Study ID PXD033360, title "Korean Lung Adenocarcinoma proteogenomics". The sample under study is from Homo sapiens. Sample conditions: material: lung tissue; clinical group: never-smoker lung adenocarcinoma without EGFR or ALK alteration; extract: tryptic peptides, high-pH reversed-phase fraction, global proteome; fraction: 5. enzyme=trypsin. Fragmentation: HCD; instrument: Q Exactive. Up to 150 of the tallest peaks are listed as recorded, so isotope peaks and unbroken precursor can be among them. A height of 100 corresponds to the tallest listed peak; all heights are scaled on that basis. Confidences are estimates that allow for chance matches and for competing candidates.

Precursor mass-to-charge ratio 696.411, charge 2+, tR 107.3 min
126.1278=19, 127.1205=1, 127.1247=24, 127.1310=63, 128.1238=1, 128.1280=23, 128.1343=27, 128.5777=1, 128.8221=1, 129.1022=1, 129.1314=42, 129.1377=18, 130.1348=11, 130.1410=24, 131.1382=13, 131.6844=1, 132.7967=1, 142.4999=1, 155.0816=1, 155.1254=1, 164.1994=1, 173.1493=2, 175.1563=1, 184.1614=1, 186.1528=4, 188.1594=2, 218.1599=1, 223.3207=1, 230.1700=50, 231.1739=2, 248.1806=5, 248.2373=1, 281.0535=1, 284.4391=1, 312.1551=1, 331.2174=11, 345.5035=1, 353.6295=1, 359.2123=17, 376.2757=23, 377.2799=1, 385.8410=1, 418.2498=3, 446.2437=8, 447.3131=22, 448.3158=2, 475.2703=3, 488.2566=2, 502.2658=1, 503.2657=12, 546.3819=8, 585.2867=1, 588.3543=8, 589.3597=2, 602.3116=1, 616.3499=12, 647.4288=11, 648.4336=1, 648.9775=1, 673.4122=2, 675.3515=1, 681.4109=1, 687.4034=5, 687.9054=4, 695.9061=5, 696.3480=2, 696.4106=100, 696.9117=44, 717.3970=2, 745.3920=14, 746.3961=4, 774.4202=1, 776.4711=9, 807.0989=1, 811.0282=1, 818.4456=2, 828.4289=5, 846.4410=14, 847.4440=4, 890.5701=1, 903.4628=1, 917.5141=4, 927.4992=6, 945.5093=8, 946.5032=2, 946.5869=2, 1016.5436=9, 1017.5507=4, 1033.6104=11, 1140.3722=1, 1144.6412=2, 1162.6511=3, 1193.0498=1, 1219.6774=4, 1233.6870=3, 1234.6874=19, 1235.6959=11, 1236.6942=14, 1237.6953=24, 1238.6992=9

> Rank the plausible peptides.
(+229.16)-ESGLETVAK(+229.16) - very high, 99%

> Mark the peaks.
m/z 376.2757: y1 +K(+229.16)
m/z 447.3131: y2 +A
m/z 546.3819: y3 +V
m/z 647.4288: y4 +T
m/z 776.4711: y5 +E
m/z 1033.6104: y8 +SGL
m/z 359.2123: b1 +(+229.16)-E
m/z 446.2437: b2 +S
m/z 503.2657: b3 +G
m/z 616.3499: b4 +L
m/z 745.3920: b5 +E
m/z 846.4410: b6 +T
m/z 945.5093: b7 +V
m/z 1016.5436: b8 +A
m/z 828.4289: b6-H2O
m/z 927.4992: b7-H2O
m/z 331.2174: a1
m/z 418.2498: a2
m/z 475.2703: a3
m/z 588.3543: a4
m/z 717.3970: a5
m/z 818.4456: a6
m/z 917.5141: a7
m/z 687.4034: p-H2O²⁺
m/z 696.4106: p²⁺
m/z 230.1700: tag ion
m/z 126.1278: tag reporter
m/z 127.1205: tag reporter
m/z 127.1247: tag reporter
m/z 127.1310: tag reporter
m/z 128.1238: tag reporter
m/z 128.1280: tag reporter
m/z 128.1343: tag reporter
m/z 129.1314: tag reporter
m/z 129.1377: tag reporter
m/z 130.1348: tag reporter
m/z 130.1410: tag reporter
m/z 131.1382: tag reporter
m/z 231.1739: tag ion isotope
m/z 377.2799: y1 isotope
m/z 448.3158: y2 isotope
m/z 589.3597: a4 isotope
m/z 648.4336: y4 isotope
m/z 687.9054: p-H2O²⁺ isotope
m/z 696.9117: p²⁺ isotope
m/z 746.3961: b5 isotope
m/z 847.4440: b6 isotope
m/z 1017.5507: b8 isotope

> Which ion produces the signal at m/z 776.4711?
It is y5 at m/z 776.4711: the last 5 residues (ETVAK), charge 1+.

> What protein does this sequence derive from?
Glucose-6-phosphate exchanger SLC37A2 (SLC37A2, Q8TED4), residues 266 to 274.